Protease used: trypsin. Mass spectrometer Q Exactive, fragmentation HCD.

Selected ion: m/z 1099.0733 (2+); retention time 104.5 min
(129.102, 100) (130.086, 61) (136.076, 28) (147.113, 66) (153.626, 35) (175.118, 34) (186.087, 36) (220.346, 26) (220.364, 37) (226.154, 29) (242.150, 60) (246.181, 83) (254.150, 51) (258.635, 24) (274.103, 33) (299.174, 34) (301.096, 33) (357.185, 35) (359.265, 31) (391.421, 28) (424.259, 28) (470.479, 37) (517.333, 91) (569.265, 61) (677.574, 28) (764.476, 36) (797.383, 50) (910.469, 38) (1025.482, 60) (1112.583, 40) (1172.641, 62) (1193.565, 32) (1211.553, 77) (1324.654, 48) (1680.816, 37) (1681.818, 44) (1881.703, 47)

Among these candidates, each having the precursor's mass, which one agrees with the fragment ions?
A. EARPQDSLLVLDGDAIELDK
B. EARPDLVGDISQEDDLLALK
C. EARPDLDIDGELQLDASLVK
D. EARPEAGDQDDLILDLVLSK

Candidate C, EARPDLDIDGELQLDASLVK. Matches among the b and y ions: 2 for A, 3 for B, 13 for C and 2 for D.

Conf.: 99%
Annotation: y1-H2O (129.102); y1-NH3 (130.086); y1 (147.113); int LQ (242.150); y2 (246.181); int DAS (274.103); b3 (357.185); y3 (359.265); y5 (517.333); b5 (569.265); b7 (797.383); b8 (910.469); b9 (1025.482); y11 (1172.641); b11-H2O (1193.565); b11 (1211.553); b12 (1324.654); b15 (1680.816); b15 isotope (1681.818)